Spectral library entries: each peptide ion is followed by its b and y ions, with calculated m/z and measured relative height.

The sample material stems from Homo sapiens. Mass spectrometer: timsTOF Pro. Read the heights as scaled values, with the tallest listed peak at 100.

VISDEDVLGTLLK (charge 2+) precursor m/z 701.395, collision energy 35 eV
474.329 16 y4
531.350 69 y5
659.288 36 b6
858.529 32 y8
871.441 53 b8
987.572 47 y9
1029.510 58 b10
1102.599 19 y10
1189.631 100 y11
1302.715 23 y12

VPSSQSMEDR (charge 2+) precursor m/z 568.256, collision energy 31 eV
284.160 100 b3
290.146 92 y2
419.188 95 y3
550.229 58 y4
637.261 64 y5
765.320 76 y6
852.352 64 y7
939.384 60 y8
1036.436 28 y9

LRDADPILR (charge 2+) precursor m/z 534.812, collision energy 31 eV
288.203 14 y2
385.219 60 b3
401.287 37 y3
498.340 100 y4
571.283 16 b5
613.367 28 y5
668.336 22 b6
684.404 30 y6
781.420 64 b7
799.431 6 y7
894.504 9 b8